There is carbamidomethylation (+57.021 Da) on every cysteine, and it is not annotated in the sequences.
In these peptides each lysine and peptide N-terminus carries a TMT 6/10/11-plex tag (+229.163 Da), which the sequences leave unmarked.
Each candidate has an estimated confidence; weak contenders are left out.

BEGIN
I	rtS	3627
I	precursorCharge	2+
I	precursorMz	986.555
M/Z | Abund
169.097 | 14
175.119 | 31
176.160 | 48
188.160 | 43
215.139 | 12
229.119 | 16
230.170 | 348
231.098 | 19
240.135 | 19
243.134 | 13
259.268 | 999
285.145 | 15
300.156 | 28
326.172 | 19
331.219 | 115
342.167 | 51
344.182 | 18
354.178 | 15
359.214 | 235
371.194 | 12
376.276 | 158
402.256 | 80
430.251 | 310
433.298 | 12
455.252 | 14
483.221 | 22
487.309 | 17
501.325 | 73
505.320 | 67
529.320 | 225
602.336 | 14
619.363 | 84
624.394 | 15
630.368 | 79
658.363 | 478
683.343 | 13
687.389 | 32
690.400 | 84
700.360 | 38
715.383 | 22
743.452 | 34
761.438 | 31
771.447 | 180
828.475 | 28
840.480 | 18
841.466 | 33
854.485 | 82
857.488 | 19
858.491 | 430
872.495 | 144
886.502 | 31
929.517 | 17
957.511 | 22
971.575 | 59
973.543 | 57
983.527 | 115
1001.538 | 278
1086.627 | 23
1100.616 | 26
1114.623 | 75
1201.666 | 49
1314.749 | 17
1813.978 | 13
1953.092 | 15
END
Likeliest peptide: EAVEITEIPAANEK, 99%
Modifications: only the fixed ones
Elemental formula: C81[13C]8H148N18[15N]2O29
Calculated mass: 1971.0930 Da
Intensity explained: 74%
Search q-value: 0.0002
Protein: S-ribosylhomocysteine lyase (luxS, O34667)
Precursor neutral mass: 1971.095 Da
Assigned peaks: 169.097: int. PA, 215.139: int. IT, 229.119: int. VE, 230.170: whole tag, 231.098: int. TE, 240.135: int. PAA, 243.134: int. EI, 300.156: int. AVE, 326.172: int. EIT-H2O, 331.219: a1, 344.182: int. EIT, 354.178: int. PAAN, 359.214: b1, 376.276: y1, 402.256: a2, 430.251: b2, 483.221: int. PAANE, 487.309: y2-H2O, 501.325: a3, 505.320: y2, 529.320: b3, 602.336: y3-NH3, 619.363: y3, 630.368: a4, 658.363: b4, 690.400: y4, 743.452: a5, 761.438: y5, 771.447: b5, 840.480: y6-H2O, 841.466: y6-NH3, 854.485: b6-H2O, 858.491: y6, 872.495: b6, 971.575: y7, 973.543: a7, 983.527: b7-H2O, 1001.538: b7, 1086.627: a8, 1100.616: y8, 1114.623: b8, 1201.666: y9, 1314.749: y10

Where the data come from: Derived from Bacillus subtilis PY79. Protease for the digest: trypsin. MS/MS acquired on Orbitrap Fusion.